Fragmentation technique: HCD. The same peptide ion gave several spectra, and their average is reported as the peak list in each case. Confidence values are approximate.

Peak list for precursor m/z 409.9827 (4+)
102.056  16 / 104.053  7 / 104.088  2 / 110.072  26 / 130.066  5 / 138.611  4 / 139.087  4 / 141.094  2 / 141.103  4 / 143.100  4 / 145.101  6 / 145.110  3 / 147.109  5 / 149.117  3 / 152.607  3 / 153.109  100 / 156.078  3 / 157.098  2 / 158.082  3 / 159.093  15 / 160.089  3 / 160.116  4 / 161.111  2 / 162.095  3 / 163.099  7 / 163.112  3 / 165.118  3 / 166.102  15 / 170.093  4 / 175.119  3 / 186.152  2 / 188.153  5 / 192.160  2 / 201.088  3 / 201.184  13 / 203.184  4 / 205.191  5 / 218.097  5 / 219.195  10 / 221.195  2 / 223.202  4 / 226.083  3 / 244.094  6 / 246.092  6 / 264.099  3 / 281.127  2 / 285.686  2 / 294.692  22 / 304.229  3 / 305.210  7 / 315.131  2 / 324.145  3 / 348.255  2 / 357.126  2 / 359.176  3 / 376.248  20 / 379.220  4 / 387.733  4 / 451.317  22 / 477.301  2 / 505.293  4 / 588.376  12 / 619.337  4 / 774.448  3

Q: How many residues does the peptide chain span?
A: It has 8 residues.

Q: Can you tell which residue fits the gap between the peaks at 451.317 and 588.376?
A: The gap comes to 137.059. The residue that fits is histidine (H), residue mass 137.059.

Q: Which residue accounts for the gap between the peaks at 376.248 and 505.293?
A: For a gap of 129.045, the match is glutamate (E), with residue mass 129.043.

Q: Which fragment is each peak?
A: 451.317 y1 +K[iTRAQ8plex]; 588.376 y2 +H; 294.692 y2++; 774.448 y3 +W; 387.733 y3++; 376.248 b1 +[iTRAQ8plex]-A; 505.293 b2 +E; 619.337 b3 +N; 379.220 y3-NH3++; 348.255 a1; 477.301 a2; 359.176 internal NML; 102.056 E immonium; 104.053 M immonium; 110.072 H immonium; 159.093 W immonium; 305.210 whole tag

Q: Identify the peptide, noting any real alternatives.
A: [iTRAQ8plex]-AENMLWHK[iTRAQ8plex]
ID confidence: 0.99
Other candidates: none in contention

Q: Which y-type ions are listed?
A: y1, y2 and y3.